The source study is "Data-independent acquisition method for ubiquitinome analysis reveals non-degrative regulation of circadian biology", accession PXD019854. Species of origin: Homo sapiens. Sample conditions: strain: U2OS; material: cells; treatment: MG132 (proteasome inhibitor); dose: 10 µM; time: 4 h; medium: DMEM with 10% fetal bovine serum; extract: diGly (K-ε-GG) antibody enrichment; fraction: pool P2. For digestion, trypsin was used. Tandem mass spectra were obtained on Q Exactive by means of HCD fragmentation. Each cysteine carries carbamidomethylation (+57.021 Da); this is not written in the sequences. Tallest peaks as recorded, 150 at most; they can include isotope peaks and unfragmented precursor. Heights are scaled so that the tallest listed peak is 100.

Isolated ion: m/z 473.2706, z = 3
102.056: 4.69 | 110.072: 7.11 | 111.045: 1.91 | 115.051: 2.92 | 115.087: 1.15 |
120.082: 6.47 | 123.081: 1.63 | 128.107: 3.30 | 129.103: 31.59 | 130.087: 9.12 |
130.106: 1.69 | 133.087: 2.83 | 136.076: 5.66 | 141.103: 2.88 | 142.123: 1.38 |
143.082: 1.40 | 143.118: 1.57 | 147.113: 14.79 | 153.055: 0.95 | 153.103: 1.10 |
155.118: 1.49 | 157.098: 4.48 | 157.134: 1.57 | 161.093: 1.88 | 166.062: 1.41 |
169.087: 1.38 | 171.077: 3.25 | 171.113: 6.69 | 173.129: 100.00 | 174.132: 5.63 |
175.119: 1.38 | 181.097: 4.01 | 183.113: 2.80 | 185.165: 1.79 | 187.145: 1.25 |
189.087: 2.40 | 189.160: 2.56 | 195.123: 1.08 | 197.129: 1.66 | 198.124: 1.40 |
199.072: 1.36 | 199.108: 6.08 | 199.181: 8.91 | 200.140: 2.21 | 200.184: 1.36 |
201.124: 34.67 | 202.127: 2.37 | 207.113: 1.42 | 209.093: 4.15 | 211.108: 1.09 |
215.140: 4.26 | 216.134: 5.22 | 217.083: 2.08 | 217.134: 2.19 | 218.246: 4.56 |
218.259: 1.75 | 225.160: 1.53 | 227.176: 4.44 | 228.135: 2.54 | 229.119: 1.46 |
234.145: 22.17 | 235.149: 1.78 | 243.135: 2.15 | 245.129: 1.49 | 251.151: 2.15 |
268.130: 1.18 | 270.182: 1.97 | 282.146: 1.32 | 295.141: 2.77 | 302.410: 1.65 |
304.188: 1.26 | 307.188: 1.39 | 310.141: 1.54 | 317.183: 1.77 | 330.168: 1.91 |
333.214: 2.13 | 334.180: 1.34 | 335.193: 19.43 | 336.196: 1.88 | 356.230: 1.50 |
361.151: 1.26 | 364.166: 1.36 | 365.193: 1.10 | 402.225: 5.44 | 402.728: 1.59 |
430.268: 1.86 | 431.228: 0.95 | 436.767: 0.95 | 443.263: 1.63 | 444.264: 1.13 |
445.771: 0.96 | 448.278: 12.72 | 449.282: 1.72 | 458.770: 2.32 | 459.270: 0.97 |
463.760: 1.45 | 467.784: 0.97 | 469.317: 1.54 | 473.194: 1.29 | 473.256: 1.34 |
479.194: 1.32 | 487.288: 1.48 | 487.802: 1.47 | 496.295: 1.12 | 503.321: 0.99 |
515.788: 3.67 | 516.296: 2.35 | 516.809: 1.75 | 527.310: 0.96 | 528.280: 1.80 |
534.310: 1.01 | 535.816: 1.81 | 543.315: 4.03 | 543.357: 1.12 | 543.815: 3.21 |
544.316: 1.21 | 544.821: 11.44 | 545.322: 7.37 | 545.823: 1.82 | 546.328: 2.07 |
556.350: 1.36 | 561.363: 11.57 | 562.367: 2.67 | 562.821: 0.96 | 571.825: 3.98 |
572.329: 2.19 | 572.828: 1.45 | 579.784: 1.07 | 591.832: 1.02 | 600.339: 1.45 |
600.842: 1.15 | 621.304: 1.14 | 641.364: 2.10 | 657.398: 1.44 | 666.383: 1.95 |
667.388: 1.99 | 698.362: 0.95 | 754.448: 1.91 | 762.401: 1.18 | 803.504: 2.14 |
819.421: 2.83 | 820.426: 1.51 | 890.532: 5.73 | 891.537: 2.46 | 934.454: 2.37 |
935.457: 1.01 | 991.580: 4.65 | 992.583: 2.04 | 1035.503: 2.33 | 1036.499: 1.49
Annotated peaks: y1+ +K 147.113 | y2+ +S 234.145 | y3+ +T 335.193 | y4+ +L 448.278 | y5+ +L 561.363 | y6+ +K[GG] 803.504 | y7+ +S 890.532 | y7++ 445.771 | y8+ +T 991.580 | y8++ 496.295 | y9++ +P 544.821 | b2+ +SL 201.124 | b3+ +E 330.168 | y1-H2O+ 129.103 | y1-NH3+ 130.087 | y2-H2O+ 216.134 | y3-H2O+ 317.183 | y4-H2O+ 430.268 | y5-H2O+ 543.357 | y7-H2O++ 436.767 | y8-H2O++ 487.288 | y9-H2O++ 535.816 | y10-H2O++ 600.339 | b2-H2O+ 183.113 | a2+ 173.129 | internal TS-CO 161.093 | internal TS-H2O 171.077 | internal PT-CO 171.113 | internal PT-H2O 181.097 | internal LT-CO 187.145 | internal TS 189.087 | internal LT-H2O 197.129 | internal PT 199.108 | internal LL-CO 199.181 | internal LT 215.140 | internal LL 227.176 | internal LE 243.135 | internal K[GG]L 356.230 | internal TSK[GG] 431.228 | internal SK[GG]L 443.263 | internal K[GG]LL 469.317 | internal PTSK[GG] 528.280 | internal SK[GG]LL 556.350 | internal PTSK[GG]L 641.364 | internal PTSK[GG]LL 754.448 | imm. E 102.056 | y1-H2O+ iso1 130.106 | a2+ iso1 174.132 | internal LL-CO iso1 200.184 | b2+ iso1 202.127 | y2+ iso1 235.149 | y3+ iso1 336.196 | y4+ iso1 449.282 | y9++ iso1 545.322 | y9++ iso2 545.823 | y9++ iso3 546.328 | y5+ iso1 562.367 | y10-H2O++ iso1 600.842 | y7+ iso1 891.537 | y8+ iso1 992.583
Leading candidate: SLEPTSK[GG]LLTSK
Confidence: 99%
Mods: a diglycine remnant of ubiquitin on K7; Molecular formula: C61H108N16O22; Theoretical neutral mass: 1416.7824 Da; Precursor mass error: +5.3 ppm; Explained intensity: 69%; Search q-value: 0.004; Organism: Homo sapiens; Measured neutral mass: 1416.790 Da; Order taken from the database: S1-L2